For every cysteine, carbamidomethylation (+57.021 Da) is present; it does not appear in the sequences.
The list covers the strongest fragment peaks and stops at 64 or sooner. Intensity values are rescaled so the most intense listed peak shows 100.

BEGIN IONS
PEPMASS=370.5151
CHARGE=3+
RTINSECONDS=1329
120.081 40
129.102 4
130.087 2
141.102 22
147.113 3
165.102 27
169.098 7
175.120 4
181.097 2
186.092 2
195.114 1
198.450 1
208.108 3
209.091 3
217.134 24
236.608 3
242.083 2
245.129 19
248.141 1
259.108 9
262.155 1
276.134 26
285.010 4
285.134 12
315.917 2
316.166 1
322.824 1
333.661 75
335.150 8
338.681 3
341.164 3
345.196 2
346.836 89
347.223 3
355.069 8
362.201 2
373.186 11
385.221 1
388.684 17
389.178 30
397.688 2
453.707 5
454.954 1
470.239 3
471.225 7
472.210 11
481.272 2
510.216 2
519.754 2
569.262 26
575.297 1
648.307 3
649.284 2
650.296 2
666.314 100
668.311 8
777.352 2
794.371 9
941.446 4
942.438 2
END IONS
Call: APFQPPHCR (prob. 0.99)
Modified residues: only the fixed ones; Elemental formula: C49H72N16O12S; Error: -0.1 ppm; Explained intensity: 81%; Bond coverage: 8 of 8; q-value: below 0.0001; Precursor neutral mass: 1108.523 Da
Identified fragments:
m/z 666.314: y(5)
m/z 346.836: y(8)+++
m/z 333.661: y(5)++
m/z 120.081: imm F
m/z 389.178: y(6)-NH3++
m/z 569.262: y(4)
m/z 276.134: FQ internal
m/z 217.134: PF-CO internal
m/z 141.102: a(2)
m/z 245.129: PF internal
m/z 285.134: y(4)++
m/z 472.210: y(3)
m/z 373.186: PFQ internal
m/z 794.371: y(6)
m/z 335.150: y(2)
m/z 471.225: y(7)++
m/z 169.098: b(2)
m/z 175.120: y(1)
m/z 941.446: y(7)
m/z 236.608: y(3)++
m/z 470.239: PFQP internal
m/z 777.352: y(6)-NH3
m/z 519.754: y(8)++
m/z 649.284: y(5)-NH3
m/z 397.688: y(6)++
m/z 195.114: PP internal
m/z 316.166: b(3)
m/z 248.141: FQ-CO internal

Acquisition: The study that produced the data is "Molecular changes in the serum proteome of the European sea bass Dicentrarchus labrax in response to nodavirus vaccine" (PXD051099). The analysed material came from Dicentrarchus labrax. Sample conditions: material: blood serum. Protein digestion was performed with trypsin. Data were collected on Orbitrap Exploris 480.